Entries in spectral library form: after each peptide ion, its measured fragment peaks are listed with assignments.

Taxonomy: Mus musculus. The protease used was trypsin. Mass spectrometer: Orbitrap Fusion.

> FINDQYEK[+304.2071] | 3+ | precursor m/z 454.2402
119.049|535
120.081|3364 [imm. F]
136.076|10000 [imm. Y]
147.044|234
173.150|109
183.113|113
184.072|147
185.056|134
194.648|170
202.083|289 [internal ND-CO]
212.067|238
213.051|110
226.164|329 [y1++]
228.135|348 [internal IN]
230.078|1528 [internal ND]
230.171|449
232.178|199
233.166|3850 [a2]
233.181|230
238.123|134
244.094|486 [internal DQ]
247.105|936
258.146|112
261.161|1273 [b2]
265.119|243 [internal YE-CO]
281.681|169 [y2-H2O++]
285.088|115
292.131|170 [internal QY]
293.114|104 [internal YE]
302.115|147
305.216|848 [cleaved tag]
323.100|349
324.084|258
325.151|160
340.126|166
341.110|672
343.162|323 [internal IND]
351.208|312
358.137|1207 [internal NDQ]
358.152|108
362.136|130
372.120|113
374.137|101
375.204|493 [b3]
377.147|162
379.203|143
388.289|233
441.142|275
443.158|142
450.319|254
451.322|4712 [y1]
458.169|171
459.153|201
473.204|130 [b4-NH3]
476.180|114
487.148|108
488.180|148
490.231|659 [b4]
505.206|273
507.258|367
562.354|1128 [y2-H2O]
580.365|1604 [y2]
743.428|208 [y3]
Conf.: 99%

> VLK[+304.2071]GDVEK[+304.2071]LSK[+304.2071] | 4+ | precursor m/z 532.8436
175.120|471
185.165|6489 [a2]
194.648|1304
213.160|1934 [b2]
230.171|1339
232.178|733
242.150|515
255.146|590
259.704|577
272.173|1172
276.217|594
305.215|7876 [cleaved tag]
337.176|746
359.726|1187
387.285|560
388.289|10000
403.300|663
405.316|1337
417.203|499
435.237|1210
451.321|2347 [y1]
461.306|2329
490.333|1014
518.328|875
538.354|4905 [y2]
542.375|2318 [y4++]
545.284|501
546.269|663
546.396|1182
562.355|1565
563.296|2285
574.389|638
590.346|614
597.892|862 [y5-H2O++]
603.416|858 [internal LK[+304.2071]G]
605.360|4927 [internal K[+304.2071]GD]
606.897|2808 [y5++]
633.393|1002
634.376|464
639.408|2566 [y9+++]
645.466|504 [b3]
645.879|555
651.438|2217 [y3]
656.431|1571 [y6++]
661.423|536 [internal VEK[+304.2071]]
674.330|1008
689.396|944
691.355|2373
703.397|1061
704.430|734 [internal K[+304.2071]GDV]
718.445|1661 [internal LK[+304.2071]GD]
742.455|1192 [y8++]
799.500|542 [b5-H2O]
804.439|1421
817.513|1097 [b5]
833.473|651
878.540|757
879.041|1171
881.048|781
926.617|496
1055.659|458
1151.718|465
1597.930|497
1601.938|607
Conf.: 99%

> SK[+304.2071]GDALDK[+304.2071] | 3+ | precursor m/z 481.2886
115.640|222
142.222|225
147.497|247
157.134|1420
157.879|316
162.155|238
162.754|254
173.056|707 [internal GD]
181.536|825
187.072|392 [internal DA]
194.648|2896
198.087|659
200.811|250
201.124|351 [internal LD-CO]
229.119|287 [internal LD]
230.171|1360
232.177|797
237.193|315
244.093|816 [internal GDA]
246.921|289
259.686|861
260.675|696 [b2++]
280.709|1467
284.186|318
299.570|320
303.182|400
304.211|317
305.215|5615 [cleaved tag]
311.173|316
311.724|297
320.226|385
321.211|533
337.196|292
345.971|307
346.700|443 [b4++]
380.731|1484
388.289|4485
451.321|4756 [y1]
461.306|1730
490.332|327 [internal K[+304.2071]G]
492.072|331
492.348|353 [a2]
502.334|681 [b2-H2O]
503.316|438 [b2-NH3]
507.358|339
518.326|378
520.343|2296 [b2]
565.348|399
566.349|10000 [y2]
577.364|1218 [b3]
605.359|1246 [internal K[+304.2071]GD]
606.096|335
674.381|756 [b4-H2O]
676.396|509 [internal K[+304.2071]GDA]
679.433|2188 [y3]
692.392|4204 [b4]
735.435|623 [a5]
745.419|371 [b5-H2O]
750.468|559 [y4]
763.430|1394 [b5]
935.300|389
951.208|341
974.355|330
1348.672|365
Conf.: 99%

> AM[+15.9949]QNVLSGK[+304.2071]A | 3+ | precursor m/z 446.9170
110.072|3421
117.066|2090
138.055|8757
145.061|1895
185.166|1175
194.781|1021
202.054|2209
212.104|1272
214.119|1381
215.115|2584
216.466|1079
219.081|5071 [b2]
225.099|2516
226.083|1324
226.119|966
230.171|1878
232.178|1160
233.181|1483
236.107|1012
243.110|5857
252.110|1363
258.119|1441
266.633|1473
276.102|2181
283.141|1312 [b3-CH4SO]
305.215|10000 [cleaved tag]
322.242|1012
323.026|1063
324.168|1022
325.152|1370
325.189|1543
342.178|3204 [internal QNV]
347.139|3559 [b3]
349.312|1037
350.603|1003
380.158|1712
388.289|6532
390.145|1561 [internal M[+15.9949]QN]
397.185|1633 [b4-CH4SO]
442.707|1075
444.157|1895 [b4-NH3]
451.321|4605
461.183|8526 [b4]
461.218|1269
473.181|1103
479.227|1897
490.331|2168
496.254|3972 [b5-CH4SO]
500.062|1064
518.768|1171
520.552|1157
522.359|2236 [y2]
532.258|2360 [a5]
533.141|1132
542.241|1213 [b5-H2O]
543.226|1630 [b5-NH3]
560.252|4858 [b5]
577.365|4929 [internal SGK[+304.2071]]
579.381|3264 [y3]
666.413|6479 [y4]
675.362|1427
824.417|1073
874.577|1153
1093.303|1123
Conf.: 99%